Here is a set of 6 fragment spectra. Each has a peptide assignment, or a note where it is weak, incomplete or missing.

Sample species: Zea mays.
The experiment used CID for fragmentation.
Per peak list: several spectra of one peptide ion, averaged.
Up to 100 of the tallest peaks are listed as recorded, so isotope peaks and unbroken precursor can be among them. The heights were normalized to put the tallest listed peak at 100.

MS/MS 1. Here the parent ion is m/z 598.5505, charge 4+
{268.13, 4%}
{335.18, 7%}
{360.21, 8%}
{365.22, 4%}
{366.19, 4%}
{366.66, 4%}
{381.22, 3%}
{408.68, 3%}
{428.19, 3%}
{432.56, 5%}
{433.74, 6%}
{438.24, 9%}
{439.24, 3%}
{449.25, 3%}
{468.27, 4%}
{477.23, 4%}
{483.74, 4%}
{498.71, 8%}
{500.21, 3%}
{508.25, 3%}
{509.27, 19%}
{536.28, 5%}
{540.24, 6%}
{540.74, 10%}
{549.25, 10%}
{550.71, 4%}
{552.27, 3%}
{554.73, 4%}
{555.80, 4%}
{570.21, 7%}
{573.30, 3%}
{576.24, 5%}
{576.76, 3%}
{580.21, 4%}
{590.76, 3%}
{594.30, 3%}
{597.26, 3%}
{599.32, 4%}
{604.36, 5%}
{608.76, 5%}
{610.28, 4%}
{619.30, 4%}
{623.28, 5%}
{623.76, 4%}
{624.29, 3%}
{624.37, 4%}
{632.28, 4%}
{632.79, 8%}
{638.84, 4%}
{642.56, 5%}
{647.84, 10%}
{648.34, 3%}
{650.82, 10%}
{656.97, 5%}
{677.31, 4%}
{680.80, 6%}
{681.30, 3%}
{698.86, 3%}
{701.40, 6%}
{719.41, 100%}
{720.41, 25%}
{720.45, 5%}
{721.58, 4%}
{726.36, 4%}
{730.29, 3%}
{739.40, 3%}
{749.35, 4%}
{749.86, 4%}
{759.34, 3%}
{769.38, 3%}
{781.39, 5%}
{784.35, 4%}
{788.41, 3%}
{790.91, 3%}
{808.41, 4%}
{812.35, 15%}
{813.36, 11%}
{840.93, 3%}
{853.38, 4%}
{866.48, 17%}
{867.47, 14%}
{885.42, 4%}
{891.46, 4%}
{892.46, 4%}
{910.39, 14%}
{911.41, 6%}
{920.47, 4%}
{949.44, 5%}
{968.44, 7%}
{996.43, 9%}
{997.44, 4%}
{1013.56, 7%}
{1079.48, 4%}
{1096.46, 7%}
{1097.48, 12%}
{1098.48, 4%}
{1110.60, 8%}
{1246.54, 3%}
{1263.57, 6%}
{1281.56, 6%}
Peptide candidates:
* M[Oxidation]EEAHLTPATPSPFFPLAGPHK [80%]
* MEEAHLTP[Oxidation]ATPSPFFPLAGPHK [10%]
Too few site-determining ions to place the modification firmly.
Matched peaks (first sequence): y7 719.41, y7 iso1 720.41, y5 509.27, y8 866.48, y8 iso1 867.47, b10 1097.48, y12^2 647.84, b10^2 549.25, b9 996.43, y4 438.24, y7^2 360.21, y10 1110.60, b9^2 498.71, b18-H2O^2 968.44, y9 1013.56, b12 1281.56, b12-H2O 1263.57, b13-H2O^2 680.80, b10-H2O^2 540.24, y8^2 433.74, b10-H2O 1079.48, b12-H2O^2 632.28, y10^2 555.80, y12-H2O^2 638.84, b9 iso1 997.44, b10 iso1 1098.48, b13-H2O^2 iso1 681.30, y12^2 iso1 648.34, y3 381.22, y4 iso1 439.24, PLAGPH internal 573.30

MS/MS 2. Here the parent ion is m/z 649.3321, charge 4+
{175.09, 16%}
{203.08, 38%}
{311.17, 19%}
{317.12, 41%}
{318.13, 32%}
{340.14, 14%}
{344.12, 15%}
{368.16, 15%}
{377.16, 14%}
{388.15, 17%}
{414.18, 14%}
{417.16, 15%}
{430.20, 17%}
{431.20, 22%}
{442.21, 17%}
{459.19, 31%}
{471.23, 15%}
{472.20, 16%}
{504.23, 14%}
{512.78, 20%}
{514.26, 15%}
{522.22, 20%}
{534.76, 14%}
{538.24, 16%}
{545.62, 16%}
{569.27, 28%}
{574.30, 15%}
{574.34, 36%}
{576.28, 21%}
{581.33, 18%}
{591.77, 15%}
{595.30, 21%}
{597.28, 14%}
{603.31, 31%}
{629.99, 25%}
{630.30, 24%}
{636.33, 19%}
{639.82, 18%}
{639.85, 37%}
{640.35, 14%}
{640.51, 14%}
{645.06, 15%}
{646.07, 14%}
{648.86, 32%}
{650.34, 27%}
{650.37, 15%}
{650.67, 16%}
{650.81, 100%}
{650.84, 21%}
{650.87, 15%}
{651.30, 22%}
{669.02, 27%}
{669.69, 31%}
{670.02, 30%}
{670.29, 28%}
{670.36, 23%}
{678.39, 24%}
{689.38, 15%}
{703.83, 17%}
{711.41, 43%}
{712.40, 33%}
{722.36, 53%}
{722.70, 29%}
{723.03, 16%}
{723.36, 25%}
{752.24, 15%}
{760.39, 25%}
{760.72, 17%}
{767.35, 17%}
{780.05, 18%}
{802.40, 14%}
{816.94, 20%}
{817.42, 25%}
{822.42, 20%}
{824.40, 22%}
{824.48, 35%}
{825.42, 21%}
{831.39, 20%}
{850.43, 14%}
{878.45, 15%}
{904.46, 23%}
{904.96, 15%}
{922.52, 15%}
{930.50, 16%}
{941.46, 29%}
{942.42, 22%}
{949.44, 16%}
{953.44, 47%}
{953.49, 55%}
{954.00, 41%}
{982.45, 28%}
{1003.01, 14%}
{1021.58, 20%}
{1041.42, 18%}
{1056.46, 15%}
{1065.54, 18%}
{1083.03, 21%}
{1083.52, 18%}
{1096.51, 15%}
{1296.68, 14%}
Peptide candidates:
* MANLC[Carbamidomethyl]VVSSHTVN[Deamidated]GVAELHSNILK [90%]
Theoretical neutral mass: 2593.2992 Da | Stretches of unproven order: M1-A2, V7-S9, H10-V15, A16-E17, S20-K24
Matched peaks: y18^2 953.49, y20^3 722.36, y6 711.41, b3 317.12, y18^2 iso1 954.00, b2 203.08, y5 574.34, y7 824.48, y6 iso1 712.40, ANLC[Carbamidomethyl] internal 459.19, y20^3 iso1 722.70, y19^3 669.02, y20^3 iso3 723.36, b18^2 942.42, y20^2 1083.03, y9^2 512.78, y15^2 816.94, y20^2 iso1 1083.52, y12-NH3^2 639.82, b4 430.20, a2 175.09, y20^3 iso2 723.03, b11-H2O^2 591.77, y13-NH3^2 689.38, p-NH3^4 645.06, y19^2 1003.01

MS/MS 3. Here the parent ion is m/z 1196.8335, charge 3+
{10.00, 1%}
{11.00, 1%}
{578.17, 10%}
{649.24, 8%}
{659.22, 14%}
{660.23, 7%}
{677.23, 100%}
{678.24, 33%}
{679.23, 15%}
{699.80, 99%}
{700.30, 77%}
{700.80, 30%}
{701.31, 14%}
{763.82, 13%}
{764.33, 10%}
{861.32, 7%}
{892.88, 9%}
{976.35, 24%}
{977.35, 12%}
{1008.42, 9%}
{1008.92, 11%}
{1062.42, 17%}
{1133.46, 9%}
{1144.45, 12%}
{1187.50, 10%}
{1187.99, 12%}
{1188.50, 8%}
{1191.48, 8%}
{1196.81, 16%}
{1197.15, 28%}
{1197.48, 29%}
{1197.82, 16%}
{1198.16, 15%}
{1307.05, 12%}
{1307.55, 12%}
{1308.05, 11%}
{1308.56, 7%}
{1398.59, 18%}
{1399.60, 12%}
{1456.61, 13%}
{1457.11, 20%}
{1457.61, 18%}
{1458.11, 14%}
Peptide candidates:
* MDTDDVPSDPAAGSDVTMQEQPPAAGN[Deamidated]GAQDNEEK [65%]
* MDTDDVPSDPAAGSDVTMQEQPPAAGNGAQDN[Deamidated]EEK [15%]
* MDTDDVPSDPAAGSDVTMQEQPPAAGNGAQ[Deamidated]DNEEK [5%]
Too few site-determining ions to place the modification firmly.
Matched peaks (first sequence): b6 677.23, y14^2 699.80, y14^2 iso1 700.30, b6 iso1 678.24, y14^2 iso2 700.80, p^3 iso2 1197.48, p^3 iso1 1197.15, b9 976.35, y29^2 iso1 1457.11, y14 1398.59, y29^2 iso2 1457.61, y10 1062.42, p^3 1196.81, p^3 iso3 1197.82, b6 iso2 679.23, y29^2 iso3 1458.11, y14^2 iso3 701.31, b6-H2O 659.22, y15^2 763.82, y29^2 1456.61, y26^2 iso1 1307.55, y26^2 1307.05, y23^2 iso1 1187.99, b9 iso1 977.35, y14 iso1 1399.60, y19^2 iso1 1008.92, y26^2 iso2 1308.05, y23^2 1187.50, b5 578.17, y15^2 iso1 764.33, y19^2 1008.42, y11 1133.46, a6 649.24, y23^2 iso2 1188.50, b6-H2O iso1 660.23, b8 861.32, y26^2 iso3 1308.56

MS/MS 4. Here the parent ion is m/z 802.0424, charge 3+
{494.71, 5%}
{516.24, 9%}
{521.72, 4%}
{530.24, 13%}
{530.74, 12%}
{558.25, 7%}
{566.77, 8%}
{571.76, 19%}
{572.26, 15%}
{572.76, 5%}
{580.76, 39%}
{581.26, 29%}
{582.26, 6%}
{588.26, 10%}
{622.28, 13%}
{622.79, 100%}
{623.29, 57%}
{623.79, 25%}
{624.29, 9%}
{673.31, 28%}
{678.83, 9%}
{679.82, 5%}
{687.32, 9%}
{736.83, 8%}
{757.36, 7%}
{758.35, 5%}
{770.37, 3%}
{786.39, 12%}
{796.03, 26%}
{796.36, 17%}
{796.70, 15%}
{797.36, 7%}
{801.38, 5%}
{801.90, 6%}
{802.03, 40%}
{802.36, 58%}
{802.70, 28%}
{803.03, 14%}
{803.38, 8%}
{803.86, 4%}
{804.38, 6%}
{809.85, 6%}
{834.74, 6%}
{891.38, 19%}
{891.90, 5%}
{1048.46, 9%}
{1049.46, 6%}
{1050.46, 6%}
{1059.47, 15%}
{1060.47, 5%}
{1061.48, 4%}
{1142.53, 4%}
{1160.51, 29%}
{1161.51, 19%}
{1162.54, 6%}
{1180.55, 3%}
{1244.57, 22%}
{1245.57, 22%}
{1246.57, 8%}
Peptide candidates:
* LNEHQPN[Deamidated]GPATPVDM[Oxidation]VVDYYK [90%]
Theoretical neutral mass: 2403.1053 Da | Species: Zea mays | Stretches of unproven order: L1-Q5, P6-G8, P12-V13, D14-M15, D18-K21
Matched peaks: y10^2 622.79, p^3 iso1 802.36, y10^2 iso1 623.29, p^3 802.03, b11^2 580.76, b11 1160.51, b11^2 iso1 581.26, p^3 iso2 802.70, y11^2 673.31, p-H2O^3 796.03, y10^2 iso2 623.79, y10 1244.57, y10 iso1 1245.57, b11-H2O^2 571.76, b11 iso1 1161.51, b8 891.38, p-H2O^3 iso1 796.36, p-H2O^3 iso2 796.70, b10 1059.47, b11-H2O^2 iso1 572.26, p^3 iso3 803.03, b10^2 530.24, b5 622.28, b10^2 iso1 530.74, y6 786.39, y4 588.26, y8 1048.46, b13^2 678.83, y10^2 iso3 624.29, y5 687.32, y10 iso2 1246.57, y13^2 757.36, PVDM[Oxidation]V internal 558.25, y8 iso1 1049.46, b15^2 809.85, y8 iso2 1050.46, b10 iso1 1060.47, y16^2 891.90, b11-H2O^2 iso2 572.76, b9^2 494.71, b11-H2O 1142.53, b10 iso2 1061.48, b10-NH3^2 521.72

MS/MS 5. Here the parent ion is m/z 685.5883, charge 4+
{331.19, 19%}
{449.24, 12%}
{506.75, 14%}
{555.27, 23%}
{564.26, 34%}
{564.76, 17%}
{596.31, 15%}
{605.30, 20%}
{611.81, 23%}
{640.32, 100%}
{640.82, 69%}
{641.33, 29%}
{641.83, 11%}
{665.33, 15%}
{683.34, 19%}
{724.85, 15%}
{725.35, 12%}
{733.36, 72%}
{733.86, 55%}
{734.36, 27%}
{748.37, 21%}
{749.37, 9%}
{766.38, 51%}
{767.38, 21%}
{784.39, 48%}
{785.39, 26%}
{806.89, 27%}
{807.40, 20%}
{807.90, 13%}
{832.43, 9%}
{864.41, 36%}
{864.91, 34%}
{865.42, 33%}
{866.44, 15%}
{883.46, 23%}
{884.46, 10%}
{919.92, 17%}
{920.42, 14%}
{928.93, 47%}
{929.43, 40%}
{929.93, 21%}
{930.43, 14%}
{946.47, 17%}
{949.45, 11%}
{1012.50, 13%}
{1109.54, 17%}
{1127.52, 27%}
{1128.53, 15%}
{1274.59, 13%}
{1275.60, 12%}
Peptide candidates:
* PIHTFSTVEDFWGLYNNIHHPSK [99%]
Theoretical neutral mass: 2738.3241 Da | Stretches of unproven order: P1-T4, N17-I18, P21-K23
Matched peaks: y11^2 640.32, y12^2 733.36, y11^2 iso1 640.82, y12^2 iso1 733.86, b7-H2O 766.38, b7 784.39, y15^2 928.93, y15^2 iso1 929.43, y14^2 864.41, b10^2 564.26, y14^2 iso1 864.91, y11^2 iso2 641.33, y12^2 iso2 734.36, b10 1127.52, y13^2 806.89, b7 iso1 785.39, b8 883.46, y9^2 555.27, y10^2 611.81, y15^2 iso2 929.93, b7-H2O iso1 767.38, y5 605.30, y13^2 iso1 807.40, b6 683.34, y3 331.19, y15-H2O^2 919.92, b10^2 iso1 564.76, y8 946.47, y9 1109.54, b10 iso1 1128.53, b6-H2O 665.33, b5 596.31, y12-NH3^2 724.85, y15-H2O^2 iso1 920.42, y15^2 iso3 930.43, b9^2 506.75, y13^2 iso2 807.90, b9 1012.50, b11 1274.59, b4 449.24, y12-NH3^2 iso1 725.35, b11 iso1 1275.60, y11^2 iso3 641.83, b8 iso1 884.46, y7 832.43

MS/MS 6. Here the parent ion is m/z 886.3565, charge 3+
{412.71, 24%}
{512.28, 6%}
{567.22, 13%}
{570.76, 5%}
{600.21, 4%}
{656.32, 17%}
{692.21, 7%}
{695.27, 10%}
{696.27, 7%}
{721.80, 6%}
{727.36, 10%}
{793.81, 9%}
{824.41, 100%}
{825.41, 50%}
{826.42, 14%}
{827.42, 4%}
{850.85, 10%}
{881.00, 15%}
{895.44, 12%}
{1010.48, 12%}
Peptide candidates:
* M[Oxidation]YQGAGADM[Oxidation]GGSGGMDEDAPAGSGGPGPK [55%]
* M[Oxidation]YQGAGADMGGSGGM[Oxidation]DEDAPAGSGGPGPK [30%]
Too few site-determining ions to place the modification firmly.
Matched peaks (first sequence): y10 824.41, y10 iso1 825.41, y10^2 412.71, y8 656.32, y10 iso2 826.42, b5 567.22, y11 895.44, y12 1010.48, y20^2 850.85, y9 727.36, b7 695.27, y18^2 793.81, b7 iso1 696.27, y6 512.28, y16^2 721.80, y10 iso3 827.42